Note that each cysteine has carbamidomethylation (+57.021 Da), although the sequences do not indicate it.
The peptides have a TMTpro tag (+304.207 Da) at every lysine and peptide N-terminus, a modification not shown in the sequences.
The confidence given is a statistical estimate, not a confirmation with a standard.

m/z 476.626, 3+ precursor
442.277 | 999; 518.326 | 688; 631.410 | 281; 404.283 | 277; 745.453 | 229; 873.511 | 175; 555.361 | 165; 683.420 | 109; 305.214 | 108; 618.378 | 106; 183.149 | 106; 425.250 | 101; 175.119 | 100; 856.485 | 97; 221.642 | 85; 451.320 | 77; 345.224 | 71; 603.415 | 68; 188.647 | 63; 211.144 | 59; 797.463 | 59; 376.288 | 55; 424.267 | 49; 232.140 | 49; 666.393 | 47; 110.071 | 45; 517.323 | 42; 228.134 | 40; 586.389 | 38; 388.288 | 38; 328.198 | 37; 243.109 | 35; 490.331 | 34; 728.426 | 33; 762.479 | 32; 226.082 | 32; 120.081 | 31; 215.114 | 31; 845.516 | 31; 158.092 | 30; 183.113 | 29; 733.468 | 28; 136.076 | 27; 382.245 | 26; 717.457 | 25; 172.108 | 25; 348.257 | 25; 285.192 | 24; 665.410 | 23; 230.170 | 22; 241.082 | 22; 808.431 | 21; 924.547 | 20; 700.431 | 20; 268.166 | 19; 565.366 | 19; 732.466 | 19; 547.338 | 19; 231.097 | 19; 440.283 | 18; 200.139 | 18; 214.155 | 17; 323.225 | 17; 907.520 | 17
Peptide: VNLNQIPLGR (confidence 99%)
PTMs: only the fixed ones
Chemical formula: C57[13C]7H111N17[15N]2O17
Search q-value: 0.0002
Species: Rattus norvegicus
Neutral mass: 1426.856 Da
Annotated peaks:
mz,ion
158.092,y_1-NH3
175.119,y_1
183.149,internal-IP-CO
200.139,internal-NL-CO
211.144,internal-IP
215.114,y_2-NH3
221.642,y_4++
228.134,internal-NL
232.140,y_2
243.109,internal-NQ
268.166,internal-PLG
305.214,whole tag
328.198,y_3-NH3
345.224,y_3
376.288,a_1
404.283,b_1
424.267,y_4-H2O
425.250,y_4-NH3
442.277,y_4
490.331,a_2
518.326,b_2
555.361,y_5
603.415,a_3
631.410,b_3
666.393,y_6-NH3
683.420,y_6
717.457,a_4
728.426,b_4-NH3
745.453,b_4
797.463,y_7
845.516,a_5
856.485,b_5-NH3
873.511,b_5

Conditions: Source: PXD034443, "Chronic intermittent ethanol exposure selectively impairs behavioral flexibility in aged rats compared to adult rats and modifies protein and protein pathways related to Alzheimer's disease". Species of origin: Rattus norvegicus. The sample: material: hippocampus; time: young adult (8 weeks old at start); tmt mix: ethanol gavage and water gavage rats; fraction: 13. Enzyme used for proteolysis: trypsin. Measured on Q Exactive HF.